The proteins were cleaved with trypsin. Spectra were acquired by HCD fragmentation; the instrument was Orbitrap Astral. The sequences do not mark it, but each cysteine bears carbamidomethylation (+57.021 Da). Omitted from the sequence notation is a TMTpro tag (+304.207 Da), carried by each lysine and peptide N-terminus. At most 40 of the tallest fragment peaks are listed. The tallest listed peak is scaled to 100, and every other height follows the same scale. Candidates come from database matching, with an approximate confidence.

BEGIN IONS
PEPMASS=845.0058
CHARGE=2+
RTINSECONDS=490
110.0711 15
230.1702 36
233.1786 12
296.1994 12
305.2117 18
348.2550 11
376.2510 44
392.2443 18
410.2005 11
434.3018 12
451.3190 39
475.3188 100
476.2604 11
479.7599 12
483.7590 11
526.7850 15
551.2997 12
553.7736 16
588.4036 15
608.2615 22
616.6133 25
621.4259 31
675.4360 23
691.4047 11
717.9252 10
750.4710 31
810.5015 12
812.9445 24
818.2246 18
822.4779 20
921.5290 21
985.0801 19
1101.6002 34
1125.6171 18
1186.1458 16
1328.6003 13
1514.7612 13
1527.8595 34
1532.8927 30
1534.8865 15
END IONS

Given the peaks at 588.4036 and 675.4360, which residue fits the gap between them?
The distance between the peaks is 87.0324, which fits the residue mass of serine (S), 87.0320.

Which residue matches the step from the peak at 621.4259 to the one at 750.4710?
The match is glutamate (E): gap 129.0451, residue mass 129.0426.

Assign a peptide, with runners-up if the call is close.
AVISYTEGLK
Probability: 0.99

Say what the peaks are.
b2 = 475.3188, b1 = 376.2510, y1 = 451.3190, y7 = 1101.6002, y4 = 750.4710, y3 = 621.4259, b4 = 675.4360, b6-H2O = 921.5290, whole tag = 305.2117, b8 = 1125.6171, b3 = 588.4036, a1 = 348.2550

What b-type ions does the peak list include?
b1, b2, b3, b4 and b8.

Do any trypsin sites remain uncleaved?
No site was missed.